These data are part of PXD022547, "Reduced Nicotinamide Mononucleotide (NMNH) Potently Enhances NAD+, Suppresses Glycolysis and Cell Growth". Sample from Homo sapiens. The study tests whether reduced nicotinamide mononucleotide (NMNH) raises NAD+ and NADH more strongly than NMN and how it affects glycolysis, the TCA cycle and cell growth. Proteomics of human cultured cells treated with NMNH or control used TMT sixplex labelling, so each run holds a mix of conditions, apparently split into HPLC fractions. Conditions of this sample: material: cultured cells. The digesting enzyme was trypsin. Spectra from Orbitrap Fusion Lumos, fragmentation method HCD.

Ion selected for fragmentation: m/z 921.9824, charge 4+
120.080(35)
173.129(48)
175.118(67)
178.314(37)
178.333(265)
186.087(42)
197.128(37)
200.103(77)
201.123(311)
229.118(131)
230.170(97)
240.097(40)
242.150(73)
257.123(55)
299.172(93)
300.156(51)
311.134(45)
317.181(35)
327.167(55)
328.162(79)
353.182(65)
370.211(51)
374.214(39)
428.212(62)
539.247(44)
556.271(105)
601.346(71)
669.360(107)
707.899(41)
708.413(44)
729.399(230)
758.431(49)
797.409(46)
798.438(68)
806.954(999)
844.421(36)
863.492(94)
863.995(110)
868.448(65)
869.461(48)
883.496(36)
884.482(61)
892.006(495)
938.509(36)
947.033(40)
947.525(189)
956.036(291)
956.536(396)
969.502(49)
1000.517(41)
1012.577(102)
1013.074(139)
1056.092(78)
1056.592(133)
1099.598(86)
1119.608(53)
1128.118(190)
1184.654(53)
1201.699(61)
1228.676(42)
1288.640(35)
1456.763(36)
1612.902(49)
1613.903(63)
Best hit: DIAQQLQATC(cam)TSLGSSIQGLPTNVK(tmt)DQVQQAR
Probability correct: 99%
Mods: carbamidomethylation on C10 and a TMT 6/10/11-plex tag on K25; Elemental formula: C151[13C]4H263N46[15N]O54S; Precursor mass error: -2.7 ppm; Backbone bonds with an ion: 25 of 31; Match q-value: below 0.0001; Organism: Homo sapiens
Ion assignments:
- y1+, 175.118
- int. QG, 186.087
- int. AQ, 200.103
- a2+, 201.123
- b2+, 229.118
- whole tag, 230.170
- int. QL, 242.150
- int. QQ, 257.123
- int. IQG, 299.172
- b3+, 300.156
- int. AQQ, 328.162
- int. QQL, 370.211
- y3+, 374.214
- b4+, 428.212
- b5-NH3+, 539.247
- b5+, 556.271
- y5+, 601.346
- b6+, 669.360
- y10++, 707.899
- y6+, 729.399
- y11++, 758.431
- b7+, 797.409
- y12-NH3++, 798.438
- y12++, 806.954
- y7+, 844.421
- y13++, 863.492
- y13++ iso1, 863.995
- b8+, 868.448
- y14-NH3++, 883.496
- y14++, 892.006
- y15-H2O++, 947.033
- y15-NH3++, 947.525
- y15++, 956.036
- y15++ iso1, 956.536
- b9+, 969.502
- y16++, 1012.577
- y16++ iso1, 1013.074
- y17++, 1056.092
- y17++ iso1, 1056.592
- y18++, 1099.598
- y19-NH3++, 1119.608
- y19++, 1128.118
- y20++, 1184.654
- y8+, 1201.699
- y12+, 1612.902
- y12+ iso1, 1613.903